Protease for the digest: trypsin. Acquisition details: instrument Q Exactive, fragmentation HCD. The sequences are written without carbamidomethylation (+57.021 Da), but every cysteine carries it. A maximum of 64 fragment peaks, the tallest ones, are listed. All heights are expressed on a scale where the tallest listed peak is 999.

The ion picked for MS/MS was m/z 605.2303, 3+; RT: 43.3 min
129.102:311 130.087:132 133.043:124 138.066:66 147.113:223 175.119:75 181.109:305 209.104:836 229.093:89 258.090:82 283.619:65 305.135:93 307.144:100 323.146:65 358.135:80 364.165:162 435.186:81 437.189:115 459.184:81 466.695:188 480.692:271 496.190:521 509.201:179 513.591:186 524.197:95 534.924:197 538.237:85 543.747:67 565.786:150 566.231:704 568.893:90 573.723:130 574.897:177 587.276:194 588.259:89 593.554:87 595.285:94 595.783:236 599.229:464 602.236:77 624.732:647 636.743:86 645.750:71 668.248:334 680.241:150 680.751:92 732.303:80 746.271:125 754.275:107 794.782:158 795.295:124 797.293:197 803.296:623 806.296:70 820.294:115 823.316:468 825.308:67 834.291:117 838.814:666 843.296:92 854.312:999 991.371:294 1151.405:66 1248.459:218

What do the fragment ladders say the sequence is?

The 3+ precursor ion, m/z 605.2303, has neutral mass 1812.669 Da.

y series from the C-terminal end, starting value H2O + H+ (19.018):
y1 147.113: +128.095 = K
y2 307.144: +160.031 = C(+57.02)
y3 364.165: +57.021 = G
y4 524.197: +160.032 = C(+57.02)
y6 668.248: +144.051 = a gap that fits G + S (order open)
y7 797.293: +129.045 = E
y8 854.312: +57.019 = G
y9 991.371: +137.059 = H
y10 1151.405: +160.034 = C(+57.02)
y11 1248.459: +97.054 = P
Delta (MH+ - last y): 565.22 = an unresolved gap

Starting from a proton (1.007), the b series reads from the N-terminus:
b2 209.104: +208.097 = a gap that fits A + H (order open)
b3 323.146: +114.042 = N
b4 437.189: +114.043 = N
b5 566.231: +129.042 = E
b7 823.316: +257.085 = a gap that fits C(+57.02) + P, or E + Q (order open)

What the steps support is <208.097>NNEPCHGE<144.051>CGCK; they leave the rest open.

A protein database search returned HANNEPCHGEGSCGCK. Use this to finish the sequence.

HA accounts for the 208.097 gap (calc. 208.096).
GS accounts for the 144.051 gap (calc. 144.053).
Whole peptide: calculated 1812.673 Da, measured 1812.669.

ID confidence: very strong
Labelled peaks: 147.113 y1; 307.144 y2; 364.165 y3; 524.197 y4; 668.248 y6; 797.293 y7; 854.312 y8; 991.371 y9; 496.190 y9^2; 1151.405 y10; 1248.459 y11; 624.732 y11^2; 746.271 y13^2; 803.296 y14^2; 838.814 y15^2; 209.104 b2; 323.146 b3; 437.189 b4; 566.231 b5; 283.619 b5^2; 823.316 b7; 480.692 b8^2; 509.201 b9^2; 573.723 b10^2; 602.236 b11^2; 645.750 b12^2; 754.275 b14^2; 834.291 b15^2; 129.102 y1-H2O; 130.087 y1-NH3; 680.241 y12-H2O^2; 794.782 y14-NH3^2; 305.135 b3-H2O; 806.296 b7-NH3; 636.743 b12-H2O^2; 181.109 a2; 538.237 a5; 599.229 parent-H2O^3; 229.093 NN internal; 258.090 PC internal; 358.135 NNE internal; 133.043 immonium C(cam)